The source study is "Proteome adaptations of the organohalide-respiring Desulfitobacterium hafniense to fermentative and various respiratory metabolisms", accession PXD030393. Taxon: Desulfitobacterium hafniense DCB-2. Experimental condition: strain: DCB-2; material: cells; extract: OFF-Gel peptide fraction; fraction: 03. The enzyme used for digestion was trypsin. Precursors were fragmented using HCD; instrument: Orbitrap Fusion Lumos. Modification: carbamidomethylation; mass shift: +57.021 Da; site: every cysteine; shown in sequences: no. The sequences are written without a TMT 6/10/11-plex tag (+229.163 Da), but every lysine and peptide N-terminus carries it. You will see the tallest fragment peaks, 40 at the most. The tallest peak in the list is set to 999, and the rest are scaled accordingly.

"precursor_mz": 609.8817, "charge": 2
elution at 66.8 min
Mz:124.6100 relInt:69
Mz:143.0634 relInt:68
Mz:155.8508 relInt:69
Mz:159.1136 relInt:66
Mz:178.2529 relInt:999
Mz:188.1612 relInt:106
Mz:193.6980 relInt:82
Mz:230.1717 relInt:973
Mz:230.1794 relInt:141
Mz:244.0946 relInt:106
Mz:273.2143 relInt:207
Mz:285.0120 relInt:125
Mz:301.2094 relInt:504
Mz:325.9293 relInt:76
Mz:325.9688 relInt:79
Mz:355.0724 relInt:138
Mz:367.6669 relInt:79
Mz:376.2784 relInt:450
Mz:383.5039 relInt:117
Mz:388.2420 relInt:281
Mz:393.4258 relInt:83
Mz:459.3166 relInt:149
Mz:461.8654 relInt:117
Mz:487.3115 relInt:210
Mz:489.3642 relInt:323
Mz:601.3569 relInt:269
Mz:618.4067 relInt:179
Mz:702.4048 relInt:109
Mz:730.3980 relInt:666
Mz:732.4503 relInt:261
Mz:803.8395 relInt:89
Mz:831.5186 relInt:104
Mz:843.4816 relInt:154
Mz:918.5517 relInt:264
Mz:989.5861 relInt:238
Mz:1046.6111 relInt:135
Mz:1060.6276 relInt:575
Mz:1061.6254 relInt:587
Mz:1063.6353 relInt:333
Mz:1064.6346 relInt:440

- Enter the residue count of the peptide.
  It has 7 residues.

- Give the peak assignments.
  376.2784	y1
489.3642	y2
618.4067	y3
732.4503	y4
831.5186	y5
918.5517	y6
301.2094	b1
388.2420	b2
487.3115	b3
601.3569	b4
730.3980	b5
843.4816	b6
273.2143	a1
459.3166	a3
702.4048	a5
244.0946	internal NE
230.1717	intact tag

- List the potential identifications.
  * ASVNEIK (prob. 0.99)